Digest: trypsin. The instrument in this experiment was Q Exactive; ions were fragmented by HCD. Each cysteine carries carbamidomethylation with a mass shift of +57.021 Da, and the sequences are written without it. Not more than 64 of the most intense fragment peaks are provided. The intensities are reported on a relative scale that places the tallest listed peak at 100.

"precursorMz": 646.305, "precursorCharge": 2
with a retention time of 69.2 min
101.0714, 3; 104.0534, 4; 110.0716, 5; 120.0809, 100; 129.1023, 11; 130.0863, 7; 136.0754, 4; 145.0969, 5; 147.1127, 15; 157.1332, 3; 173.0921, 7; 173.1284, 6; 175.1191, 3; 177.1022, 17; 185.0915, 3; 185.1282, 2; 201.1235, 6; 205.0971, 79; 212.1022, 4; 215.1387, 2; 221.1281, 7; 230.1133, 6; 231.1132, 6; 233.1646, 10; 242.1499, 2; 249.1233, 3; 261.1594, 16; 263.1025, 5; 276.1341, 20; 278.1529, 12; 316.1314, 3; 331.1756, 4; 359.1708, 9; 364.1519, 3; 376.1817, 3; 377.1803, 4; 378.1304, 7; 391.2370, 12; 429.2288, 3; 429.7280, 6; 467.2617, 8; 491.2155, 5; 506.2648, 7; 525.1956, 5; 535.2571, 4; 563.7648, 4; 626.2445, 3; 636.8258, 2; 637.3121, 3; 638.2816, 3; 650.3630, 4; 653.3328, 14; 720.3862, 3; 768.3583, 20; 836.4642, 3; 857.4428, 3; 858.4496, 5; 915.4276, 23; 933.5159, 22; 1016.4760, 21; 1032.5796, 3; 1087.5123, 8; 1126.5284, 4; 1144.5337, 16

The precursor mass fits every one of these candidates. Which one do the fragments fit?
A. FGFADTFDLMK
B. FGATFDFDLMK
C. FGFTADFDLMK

FGATFDFDLMK, candidate B.

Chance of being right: 0.99
Explained peaks: 104.05 is Imm-M; 120.08 is Imm-F; 129.10 is y1-H2O; 130.09 is y1-NH3; 145.10 is internal AT-CO; 147.11 is y1; 173.09 is internal AT; 177.10 is a2; 205.10 is b2; 212.10 is internal GAT-H2O; 221.13 is internal TF-CO; 230.11 is internal GAT; 231.11 is internal TF-H2O; 249.12 is internal TF; 263.10 is internal FD; 276.13 is b3; 278.15 is y2; 359.17 is b4-H2O; 364.15 is internal TFD; 377.18 is b4; 378.13 is internal DFD; 391.24 is y3; 491.22 is internal DFDL; 506.26 is y4; 525.20 is internal FDFD; 535.26 is y9-H2O++; 563.76 is y10-H2O++; 653.33 is y5; 768.36 is y6; 915.43 is y7; 1016.48 is y8; 1087.51 is y9; 1126.53 is y10-H2O; 1144.53 is y10
Probable second peptide in the scan: FLVPSVLNTFR, charge 2, m/z 646.87; its peaks: 175.12 is y1; 261.16 is b2; 650.36 is y5; 836.46 is y7; 933.52 is y8; 1032.58 is y9